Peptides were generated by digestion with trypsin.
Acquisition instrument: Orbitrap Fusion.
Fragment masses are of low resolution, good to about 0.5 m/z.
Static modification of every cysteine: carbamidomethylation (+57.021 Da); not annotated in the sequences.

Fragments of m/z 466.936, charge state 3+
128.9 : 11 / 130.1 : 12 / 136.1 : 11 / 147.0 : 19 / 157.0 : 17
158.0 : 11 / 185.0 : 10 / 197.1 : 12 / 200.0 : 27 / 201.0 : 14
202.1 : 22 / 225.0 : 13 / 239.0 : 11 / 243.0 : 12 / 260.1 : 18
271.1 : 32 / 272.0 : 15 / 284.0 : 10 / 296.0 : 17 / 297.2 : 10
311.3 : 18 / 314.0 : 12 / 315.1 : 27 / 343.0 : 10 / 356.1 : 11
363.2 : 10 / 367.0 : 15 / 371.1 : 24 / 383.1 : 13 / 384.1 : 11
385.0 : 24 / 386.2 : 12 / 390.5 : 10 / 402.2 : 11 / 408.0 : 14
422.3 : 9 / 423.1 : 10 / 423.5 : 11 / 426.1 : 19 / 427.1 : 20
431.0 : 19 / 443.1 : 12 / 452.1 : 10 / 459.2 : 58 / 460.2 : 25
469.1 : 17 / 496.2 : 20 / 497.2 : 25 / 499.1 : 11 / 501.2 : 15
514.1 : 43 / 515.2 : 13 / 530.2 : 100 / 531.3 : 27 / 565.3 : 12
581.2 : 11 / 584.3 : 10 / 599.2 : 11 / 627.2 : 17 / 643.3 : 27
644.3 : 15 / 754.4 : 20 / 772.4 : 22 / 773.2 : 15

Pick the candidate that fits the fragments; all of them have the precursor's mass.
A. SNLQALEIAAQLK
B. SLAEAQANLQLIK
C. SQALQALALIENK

Pick A, SNLQALEIAAQLK. Matched ions (b and y): 13 for A, 6 for B and 3 for C.

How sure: confident, 99%
Peak assignments:
- y1, 147.0
- b2, 202.1
- y2, 260.1
- b6 2+, 314.0
- b3, 315.1
- y3-NH3, 371.1
- b4 or y8 2+, 443.1
- y4, 459.2
- b5-H2O, 496.2
- b5, 514.1
- b5 isotope, 515.2
- y5, 530.2
- y5 isotope, 531.3
- y6, 643.3
- y7, 772.4